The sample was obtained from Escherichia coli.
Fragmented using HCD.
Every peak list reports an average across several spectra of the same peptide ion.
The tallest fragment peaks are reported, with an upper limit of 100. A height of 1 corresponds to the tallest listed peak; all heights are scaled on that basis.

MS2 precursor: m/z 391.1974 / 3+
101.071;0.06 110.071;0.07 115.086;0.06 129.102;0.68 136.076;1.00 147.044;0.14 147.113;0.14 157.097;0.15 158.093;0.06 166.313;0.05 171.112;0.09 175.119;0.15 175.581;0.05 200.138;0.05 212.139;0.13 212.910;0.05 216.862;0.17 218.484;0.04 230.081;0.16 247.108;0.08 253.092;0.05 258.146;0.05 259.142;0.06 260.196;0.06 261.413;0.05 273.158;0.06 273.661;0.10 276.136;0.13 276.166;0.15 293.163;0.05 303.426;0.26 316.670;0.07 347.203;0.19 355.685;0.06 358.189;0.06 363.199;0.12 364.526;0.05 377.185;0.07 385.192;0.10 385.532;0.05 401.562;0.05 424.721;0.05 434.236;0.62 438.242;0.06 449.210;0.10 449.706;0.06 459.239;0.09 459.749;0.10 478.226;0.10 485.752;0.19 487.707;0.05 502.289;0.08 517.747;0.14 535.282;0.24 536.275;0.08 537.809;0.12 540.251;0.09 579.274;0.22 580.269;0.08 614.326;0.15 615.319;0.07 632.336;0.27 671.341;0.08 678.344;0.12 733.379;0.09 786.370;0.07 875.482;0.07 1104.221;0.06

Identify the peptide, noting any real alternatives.
YM[+15.9949]KTPTSATR
Est. probability: 0.99
Alternatives: none

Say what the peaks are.
* 136.08 = Imm-Y
* 158.09 = y1-NH3
* 175.12 = y1
* 247.11 = b2-CH4SO
* 259.14 = y2-NH3
* 276.17 = y2
* 316.67 = y6++
* 347.20 = y3
* 358.19 = y7-H2O++
* 377.19 = internal M[+15.9949]KT
* 385.19 = precursor-H2O+++
* 385.53 = precursor-H2O+++ M+1
* 434.24 = y4
* 535.28 = y5
* 540.25 = b4
* 614.33 = y6-H2O
* 615.32 = y6-H2O M+1
* 632.34 = y6
* 733.38 = y7

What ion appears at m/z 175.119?
What appears at m/z 175.119 is y1, namely the last residue (R), charge 1+.

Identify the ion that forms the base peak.
The ion observed at m/z 136.076 is Imm-Y. It represents the immonium ion of tyrosine.

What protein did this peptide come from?
Modulator of FtsH protease HflC (hflC, P0ABC3), residues 325 to 334.